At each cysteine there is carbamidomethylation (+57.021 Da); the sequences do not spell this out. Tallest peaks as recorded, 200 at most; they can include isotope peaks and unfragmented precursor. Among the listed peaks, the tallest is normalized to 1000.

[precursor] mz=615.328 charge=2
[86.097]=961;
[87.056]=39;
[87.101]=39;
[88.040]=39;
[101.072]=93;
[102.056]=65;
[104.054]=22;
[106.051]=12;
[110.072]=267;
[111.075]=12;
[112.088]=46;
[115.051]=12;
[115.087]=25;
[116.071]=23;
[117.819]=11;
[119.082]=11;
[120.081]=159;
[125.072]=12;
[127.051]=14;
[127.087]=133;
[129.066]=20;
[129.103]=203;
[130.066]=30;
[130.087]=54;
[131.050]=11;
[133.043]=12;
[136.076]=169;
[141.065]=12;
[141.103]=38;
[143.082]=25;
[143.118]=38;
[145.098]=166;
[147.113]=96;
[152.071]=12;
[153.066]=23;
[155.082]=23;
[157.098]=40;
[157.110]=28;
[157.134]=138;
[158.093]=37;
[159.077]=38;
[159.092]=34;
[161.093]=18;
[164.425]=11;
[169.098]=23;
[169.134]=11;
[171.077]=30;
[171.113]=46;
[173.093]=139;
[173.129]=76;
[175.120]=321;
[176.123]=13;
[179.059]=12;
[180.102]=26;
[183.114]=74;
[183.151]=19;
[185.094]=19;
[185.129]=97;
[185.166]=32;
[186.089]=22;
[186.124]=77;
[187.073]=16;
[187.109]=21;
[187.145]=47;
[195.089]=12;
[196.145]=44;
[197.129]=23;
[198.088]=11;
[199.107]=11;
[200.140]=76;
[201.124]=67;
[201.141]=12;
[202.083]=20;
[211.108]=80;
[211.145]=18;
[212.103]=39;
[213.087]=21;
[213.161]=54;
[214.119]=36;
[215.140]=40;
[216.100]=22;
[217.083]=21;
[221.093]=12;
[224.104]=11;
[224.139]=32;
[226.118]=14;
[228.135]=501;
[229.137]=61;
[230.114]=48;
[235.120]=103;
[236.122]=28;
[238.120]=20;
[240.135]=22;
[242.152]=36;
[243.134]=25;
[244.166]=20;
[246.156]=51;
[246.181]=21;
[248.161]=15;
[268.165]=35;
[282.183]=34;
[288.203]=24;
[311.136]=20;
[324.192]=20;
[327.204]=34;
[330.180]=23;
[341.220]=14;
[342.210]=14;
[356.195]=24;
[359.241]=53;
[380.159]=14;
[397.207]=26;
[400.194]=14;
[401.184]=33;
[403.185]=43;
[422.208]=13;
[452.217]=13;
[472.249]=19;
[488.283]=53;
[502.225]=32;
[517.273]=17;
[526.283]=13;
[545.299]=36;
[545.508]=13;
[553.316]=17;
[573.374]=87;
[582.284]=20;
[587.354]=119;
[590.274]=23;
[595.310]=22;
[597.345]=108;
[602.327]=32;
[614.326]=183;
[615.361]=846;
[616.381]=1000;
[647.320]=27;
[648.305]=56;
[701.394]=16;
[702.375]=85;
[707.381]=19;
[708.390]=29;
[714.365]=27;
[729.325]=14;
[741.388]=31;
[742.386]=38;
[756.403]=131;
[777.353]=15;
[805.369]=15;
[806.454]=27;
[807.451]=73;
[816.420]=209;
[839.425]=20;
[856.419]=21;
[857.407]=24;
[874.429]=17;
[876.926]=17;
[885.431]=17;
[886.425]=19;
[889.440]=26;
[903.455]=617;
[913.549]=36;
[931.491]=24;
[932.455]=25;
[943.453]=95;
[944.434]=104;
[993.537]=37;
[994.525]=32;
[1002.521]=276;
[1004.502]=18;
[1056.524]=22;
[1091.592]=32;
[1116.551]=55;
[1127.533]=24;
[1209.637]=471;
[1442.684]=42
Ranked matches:
#1 LNVSNDVELAR, almost certain, 99%
Formula: C51H88N16O19 | Matched intensity: 37% | Bond coverage: 10 of 10 | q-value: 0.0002 | Neutral mass: 1228.641 Da | Residues the ladder does not order: none
Peak assignments:
- y1, 175.12
- y2, 246.16
- y3, 359.24
- y4, 488.28
- y5, 587.35
- y6, 702.38
- y7, 816.42
- y8, 903.46
- y9, 1002.52
- y10, 1116.55
- b2, 228.14
- b3, 327.20
- b7, 742.39
- y1-H2O, 157.11
- y1-NH3, 158.09
- y3-NH3, 342.21
- y7-NH3 2+, 400.19
- y8-H2O, 885.43
- y8-NH3, 886.43
- b2-NH3, 211.11
- b4-NH3, 397.21
- a2, 200.14
- internal-LA-CO, 157.13
- internal-VS-H2O, 169.10
- internal-LA, 185.13
- internal-NV-CO, 186.12
- internal-VS, 187.11
- internal-SN, 202.08
- internal-NV, 214.12
- internal-EL-CO, 215.14
- internal-EL, 243.13
- imm. L/I, 86.10
- imm. N, 87.06
- imm. D, 88.04
- imm. E, 102.06
- imm. R-NH3, 112.09
- imm. L/I iso1, 87.10
- y1 iso1, 176.12
- a2 iso1, 201.14
- b2 iso1, 229.14

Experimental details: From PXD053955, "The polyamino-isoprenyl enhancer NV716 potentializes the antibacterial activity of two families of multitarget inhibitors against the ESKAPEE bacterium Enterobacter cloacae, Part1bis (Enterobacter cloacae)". The biological source of the sample is Enterobacter cloacae. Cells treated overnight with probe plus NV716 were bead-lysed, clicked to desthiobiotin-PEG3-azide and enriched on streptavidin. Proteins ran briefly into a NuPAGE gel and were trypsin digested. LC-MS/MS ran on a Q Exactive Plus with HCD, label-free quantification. Experimental condition: strain: ATCC 23355; material: cell lysate; extract: streptavidin enrichment of click-labelled proteins. The digestion used trypsin. Instrument used: Q Exactive Plus. Processing: isotope clusters collapsed and converted to charge 1; other peaks left as measured.